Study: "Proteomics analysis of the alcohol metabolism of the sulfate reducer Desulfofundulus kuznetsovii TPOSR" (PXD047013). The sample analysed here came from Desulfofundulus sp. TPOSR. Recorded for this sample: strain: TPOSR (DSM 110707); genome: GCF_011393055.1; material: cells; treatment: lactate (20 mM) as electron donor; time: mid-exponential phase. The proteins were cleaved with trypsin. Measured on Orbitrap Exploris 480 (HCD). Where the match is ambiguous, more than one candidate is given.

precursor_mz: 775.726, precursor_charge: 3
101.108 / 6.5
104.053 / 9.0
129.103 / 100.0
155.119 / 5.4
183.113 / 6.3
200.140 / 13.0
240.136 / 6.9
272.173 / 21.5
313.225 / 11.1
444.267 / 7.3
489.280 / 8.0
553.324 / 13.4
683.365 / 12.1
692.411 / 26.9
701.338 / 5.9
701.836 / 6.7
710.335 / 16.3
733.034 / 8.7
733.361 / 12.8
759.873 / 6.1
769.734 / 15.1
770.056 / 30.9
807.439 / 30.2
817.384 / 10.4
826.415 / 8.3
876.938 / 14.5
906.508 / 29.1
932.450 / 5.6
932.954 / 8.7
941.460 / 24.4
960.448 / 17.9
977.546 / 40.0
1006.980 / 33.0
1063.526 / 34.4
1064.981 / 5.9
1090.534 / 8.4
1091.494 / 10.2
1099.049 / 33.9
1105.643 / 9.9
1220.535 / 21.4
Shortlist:
#1 KALMETNGDMEKAVDFLREK: 99%
PTMs: none
Formula: C99H165N27O33S2
Calculated monoisotopic mass: 2324.1505 Da
Share of listed intensity explained: 90%
Cleavages seen: 13 of 19
Protein match: Elongation factor Ts (tsf, A0A1M6B2X9)
Observed mass: 2324.156 Da
Order taken from the database: N7-D9, F16-K20
Interpreted peaks: {"692.41": "y(5)", "807.44": "y(6)", "906.51": "y(7)", "977.55": "y(8)", "489.28": "y(8)^2+", "1105.64": "y(9)", "553.32": "y(9)^2+", "683.37": "y(11)^2+", "826.42": "y(14)^2+", "876.94": "y(15)^2+", "941.46": "y(16)^2+", "1006.98": "y(17)^2+", "1063.53": "y(18)^2+", "1099.05": "y(19)^2+", "733.03": "y(19)^3+", "200.14": "b(2)", "313.23": "b(3)", "444.27": "b(4)", "960.45": "b(9)", "1091.49": "b(10)", "1220.54": "b(11)", "710.34": "b(13)^2+", "759.87": "b(14)^2+", "817.38": "b(15)^2+", "129.10": "y(1)-18", "932.45": "y(16)-18^2+", "932.95": "y(16)-17^2+", "1090.53": "y(19)-17^2+", "183.11": "b(2)-17", "701.34": "b(13)-18^2+", "101.11": "a(1)", "770.06": "precursor-17^3+", "104.05": "immonium M", "701.84": "b(13)-18^2+ 13C"}